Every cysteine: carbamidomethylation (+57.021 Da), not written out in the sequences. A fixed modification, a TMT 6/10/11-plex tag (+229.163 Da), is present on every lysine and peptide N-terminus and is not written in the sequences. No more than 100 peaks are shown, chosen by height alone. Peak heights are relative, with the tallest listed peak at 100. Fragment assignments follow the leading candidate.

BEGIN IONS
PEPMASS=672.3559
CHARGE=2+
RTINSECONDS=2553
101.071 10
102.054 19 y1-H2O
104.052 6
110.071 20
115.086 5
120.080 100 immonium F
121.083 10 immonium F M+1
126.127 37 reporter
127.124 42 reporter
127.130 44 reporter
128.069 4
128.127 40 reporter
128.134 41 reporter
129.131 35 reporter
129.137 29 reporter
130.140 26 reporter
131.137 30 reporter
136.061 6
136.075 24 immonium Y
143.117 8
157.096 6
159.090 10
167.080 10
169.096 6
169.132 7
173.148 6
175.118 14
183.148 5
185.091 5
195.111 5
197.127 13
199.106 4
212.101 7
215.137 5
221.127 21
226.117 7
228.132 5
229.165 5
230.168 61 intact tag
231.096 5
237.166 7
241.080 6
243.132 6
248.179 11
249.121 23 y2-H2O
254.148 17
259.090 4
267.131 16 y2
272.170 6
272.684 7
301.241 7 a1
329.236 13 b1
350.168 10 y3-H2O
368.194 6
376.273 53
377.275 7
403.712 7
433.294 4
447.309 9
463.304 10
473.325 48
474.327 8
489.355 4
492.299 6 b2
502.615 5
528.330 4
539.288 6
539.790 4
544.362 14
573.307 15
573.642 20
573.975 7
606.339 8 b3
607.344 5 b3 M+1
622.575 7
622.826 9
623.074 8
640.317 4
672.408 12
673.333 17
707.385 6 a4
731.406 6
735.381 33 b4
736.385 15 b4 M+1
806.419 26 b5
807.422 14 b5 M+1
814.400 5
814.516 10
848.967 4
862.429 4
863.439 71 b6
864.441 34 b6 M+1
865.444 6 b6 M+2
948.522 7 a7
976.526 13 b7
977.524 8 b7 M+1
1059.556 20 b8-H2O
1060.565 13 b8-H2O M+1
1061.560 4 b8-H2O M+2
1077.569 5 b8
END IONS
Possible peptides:
* VYNEAGLTFT (near certain)
Mods: only the fixed ones
Chemical formula: C59[13C]4H95N12[15N]O19
Calculated mass: 1342.6972 Da
Mass error: +0.1 ppm
Explained intensity: 61%
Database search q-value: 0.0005
Source protein: glutamate dehydrogenase [NAD(P)(+)] (glud1b, Q6P3L9)
Location: 533-542
Species: Danio rerio
Observed mass: 1342.697 Da

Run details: Biological source: Danio rerio. Sample conditions: material: liver; extract: IMAC phosphopeptide enrichment; tmt mix: wild type and elovl6 knockout livers. Cleavage enzyme: trypsin. Measured on Q Exactive Plus (HCD).